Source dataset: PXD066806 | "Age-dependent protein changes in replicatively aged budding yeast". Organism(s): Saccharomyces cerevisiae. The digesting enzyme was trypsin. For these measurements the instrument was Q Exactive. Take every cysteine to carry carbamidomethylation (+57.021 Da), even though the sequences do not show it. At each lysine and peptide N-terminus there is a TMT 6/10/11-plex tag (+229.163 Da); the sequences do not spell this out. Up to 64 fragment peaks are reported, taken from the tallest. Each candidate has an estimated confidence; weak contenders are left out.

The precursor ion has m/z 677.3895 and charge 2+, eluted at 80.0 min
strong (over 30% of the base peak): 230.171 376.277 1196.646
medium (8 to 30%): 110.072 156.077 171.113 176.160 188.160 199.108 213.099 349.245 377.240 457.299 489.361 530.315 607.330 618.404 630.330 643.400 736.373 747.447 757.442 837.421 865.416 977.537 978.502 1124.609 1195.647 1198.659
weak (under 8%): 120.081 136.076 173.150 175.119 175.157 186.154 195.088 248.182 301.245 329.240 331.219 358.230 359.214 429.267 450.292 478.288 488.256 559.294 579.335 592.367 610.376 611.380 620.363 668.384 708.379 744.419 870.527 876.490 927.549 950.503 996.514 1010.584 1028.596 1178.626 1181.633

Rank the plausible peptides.
* FTEEEIK, probable
* FTEEELK, outside chance

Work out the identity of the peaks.
376.277: y1 +K; 489.361: y2 +I; 618.404: y3 +E; 747.447: y4 +E; 876.490: y5 +E; 977.537: y6 +T; 377.240: b1 +F; 478.288: b2 +T; 607.330: b3 +E; 736.373: b4 +E; 865.416: b5 +E; 978.502: b6 +I; 349.245: a1; 450.292: a2; 579.335: a3; 708.379: a4; 837.421: a5; 950.503: a6; 668.384: prec-H2O 2+; 120.081: F immonium; 230.171: intact tag

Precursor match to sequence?
The calculated m/z is 677.3869, so the error is +3.8 ppm.